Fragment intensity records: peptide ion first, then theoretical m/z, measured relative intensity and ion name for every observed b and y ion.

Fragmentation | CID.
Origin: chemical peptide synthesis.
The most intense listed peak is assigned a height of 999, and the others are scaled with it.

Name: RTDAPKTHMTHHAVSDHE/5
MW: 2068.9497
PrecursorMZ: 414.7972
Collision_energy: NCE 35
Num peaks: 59
143.063 44 y2^2
148.060 97 y1
187.095 3 b3^2
200.577 3 y3^2
222.614 9 b4^2
244.093 3 y4^2
257.477 6 b7^3
258.156 18 b2
265.452 3 y7^3
271.140 5 b5^2
285.119 108 y2
293.627 7 y5^2
303.163 152 b8^3
311.139 21 y8^3
329.146 74 y6^2
344.821 15 y9^3
373.183 999 b3
380.526 139 b10^3
385.711 447 b7^2
388.501 298 y10^3
397.675 238 y7^2
434.188 27 y11^3
444.220 146 b4
454.241 993 b8^2
466.204 450 y8^2
467.870 51 y12^3
487.178 748 y4
495.577 596 b13^3
510.569 136 y13^3
516.728 220 y9^2
519.761 67 b9^2
528.600 107 b14^3
541.273 18 b5
542.920 390 y14^3
557.611 17 b15^3
566.599 20 y15^3
570.285 71 b10^2
582.249 235 y10^2
586.247 549 y5
604.941 8 y16^3
638.623 208 y17^3
638.814 208 b11^2
641.639 6 b17^3
650.778 20 y11^2
657.284 121 y6
669.368 32 b6
701.302 28 y12^2
707.344 38 b12^2
742.862 4 b13^2
765.349 6 y13^2
770.416 3 b7
792.397 1 b14^2
794.343 48 y7
813.876 1 y14^2
907.474 1 b8
931.402 1 y8
1032.449 1 y9
1038.515 2 b9
1139.563 1 b10

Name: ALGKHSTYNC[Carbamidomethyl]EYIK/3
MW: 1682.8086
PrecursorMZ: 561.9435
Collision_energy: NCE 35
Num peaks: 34
185.128 40 b2
212.134 3 y3^2
242.150 9 b3
254.156 1 b5^2
260.197 27 y2
297.672 10 b6^2
348.195 25 b7^2
356.670 17 y5^2
370.245 3 b4
413.692 28 y6^2
423.260 44 y3
429.727 60 b8^2
486.749 41 b9^2
495.223 53 y7^2
507.304 21 b5
552.303 295 y4
589.263 11 y9^2
594.336 13 b6
631.285 42 b11^2
657.793 83 y10^2
695.383 53 b7
712.333 169 y5
712.817 169 b12^2
750.351 999 y12^2
769.359 119 b13^2
806.893 62 y13^2
826.376 164 y6
858.447 17 b8
972.490 5 b9
989.440 81 y7
1090.487 18 y8
1132.520 1 b10
1177.519 18 y9
1314.578 4 y10

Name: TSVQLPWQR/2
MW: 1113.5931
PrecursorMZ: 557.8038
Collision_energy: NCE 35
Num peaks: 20
175.119 28 y1
189.087 13 b2
288.155 48 b3
293.658 14 y4^2
303.178 20 y2
350.200 4 y5^2
414.230 54 y6^2
416.214 105 b4
463.764 296 y7^2
489.257 34 y3
507.280 16 y8^2
529.298 481 b5
586.310 999 y4
626.351 20 b6
699.394 360 y5
812.430 15 b7
827.452 251 y6
926.521 39 y7
940.489 41 b8
1013.553 2 y8

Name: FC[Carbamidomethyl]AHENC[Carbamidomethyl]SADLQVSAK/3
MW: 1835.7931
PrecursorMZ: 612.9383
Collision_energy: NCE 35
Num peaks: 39
218.150 57 y2
266.658 9 y5^2
305.182 176 y3
308.106 68 b2
323.126 37 b5^2
323.200 37 y6^2
379.143 25 b3
380.714 62 y7^2
404.250 214 y4
416.232 53 y8^2
460.163 192 b7^2
503.679 203 b8^2
516.202 135 b4
532.309 452 y5
539.197 236 b9^2
539.763 302 y10^2
596.711 718 b10^2
596.785 718 y11^2
645.245 428 b5
645.393 428 y6
653.253 154 b11^2
661.306 93 y12^2
717.282 167 b12^2
729.836 53 y13^2
759.288 159 b6
760.420 999 y7
765.354 400 y14^2
766.816 185 b13^2
810.333 120 b14^2
831.457 653 y8
845.370 212 y15^2
845.851 212 b15^2
918.489 244 y9
919.319 198 b7
1006.351 46 b8
1077.388 105 b9
1078.520 107 y10
1192.415 33 b10
1192.563 33 y11

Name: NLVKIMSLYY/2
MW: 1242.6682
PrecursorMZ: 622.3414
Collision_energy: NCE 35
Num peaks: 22
182.081 63 y1
228.134 189 b2
327.203 284 b3
345.145 757 y2
350.215 1 b6^2
393.731 2 b7^2
450.273 97 b8^2
455.298 18 b4
458.229 64 y3
459.244 29 y7^2
531.804 648 b9^2
545.261 658 y4
565.320 20 y9^2
568.382 119 b5
676.301 74 y5
699.422 999 b6
786.454 97 b7
789.385 63 y6
899.538 936 b8
917.480 442 y7
1016.549 624 y8
1062.602 465 b9

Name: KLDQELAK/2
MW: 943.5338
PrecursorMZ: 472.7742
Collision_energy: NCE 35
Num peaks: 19
147.113 176 y1
218.150 117 y2
242.186 92 b2
243.140 71 b4^2
294.671 14 y5^2
307.661 48 b5^2
331.234 206 y3
352.185 74 y6^2
357.213 286 b3
364.203 46 b6^2
399.721 141 b7^2
460.277 222 y4
485.272 39 b4
588.335 330 y5
614.314 155 b5
703.362 777 y6
727.398 189 b6
798.436 465 b7
816.446 999 y7

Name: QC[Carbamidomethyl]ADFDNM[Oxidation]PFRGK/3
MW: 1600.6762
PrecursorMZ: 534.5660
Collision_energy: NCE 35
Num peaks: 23
204.134 19 y2
254.156 11 y4^2
289.096 38 b2
302.682 123 y5^2
360.134 45 b3
360.235 45 y3
376.200 69 y6^2
433.221 379 y7^2
475.161 82 b4
490.735 620 y8^2
507.304 971 y4
564.269 446 y9^2
604.357 205 y5
621.782 550 y10^2
622.229 487 b5
657.301 999 y11^2
728.293 97 b12^2
737.256 111 b6
737.316 111 y12^2
751.392 50 y6
851.299 24 b7
865.435 20 y7
980.462 24 y8

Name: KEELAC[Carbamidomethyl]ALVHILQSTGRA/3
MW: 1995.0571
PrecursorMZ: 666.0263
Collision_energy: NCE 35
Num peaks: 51
194.097 1 b3^2
246.132 7 y5^2
246.156 7 y2
258.145 21 b2
286.158 3 b5^2
303.178 36 y3
310.162 4 y6^2
366.173 4 b6^2
366.704 4 y7^2
387.187 20 b3
404.225 46 y4
423.246 8 y8^2
458.234 16 b8^2
491.257 376 y5
491.775 376 y9^2
500.271 28 b4
507.768 10 b9^2
541.309 35 y10^2
571.309 43 b5
576.298 443 b10^2
597.851 27 y11^2
619.316 511 y6
632.840 264 b11^2
633.370 312 y12^2
689.382 118 b12^2
713.385 152 y13^2
731.339 27 b6
732.400 821 y7
748.904 256 y14^2
753.411 167 b13^2
796.927 39 b14^2
802.376 63 b7
805.446 209 y15^2
845.484 411 y8
847.451 58 b15^2
869.967 526 y16^2
875.961 19 b16^2
915.460 115 b8
934.488 999 y17^2
982.543 258 y9
1014.529 309 b9
1081.611 58 y10
1151.588 25 b10
1194.695 20 y11
1264.672 3 b11
1265.732 13 y12
1377.756 5 b12
1425.763 8 y13
1496.800 3 y14
1592.846 1 b14
1609.884 1 y15

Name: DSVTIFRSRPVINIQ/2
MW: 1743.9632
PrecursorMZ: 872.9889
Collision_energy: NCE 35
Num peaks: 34
260.160 5 y2
302.135 2 b3
374.203 3 y3
403.182 9 b4
487.287 5 y4
516.266 4 b5
531.788 6 b9^2
541.825 6 y9^2
580.315 4 b10^2
615.359 9 y10^2
629.849 13 b11^2
663.335 5 b6
671.901 8 y11^2
683.409 36 y6
686.391 23 b12^2
722.425 23 y12^2
743.412 134 b13^2
771.959 8 y13^2
799.954 110 b14^2
815.475 999 y14^2
819.436 29 b7
839.510 24 y7
906.468 11 b8
926.542 60 y8
1062.569 47 b9
1082.643 4 y9
1159.622 1 b10
1229.711 4 y10
1258.690 2 b11
1342.795 1 y11
1371.774 2 b12
1443.843 2 y12
1485.817 2 b13
1598.901 1 b14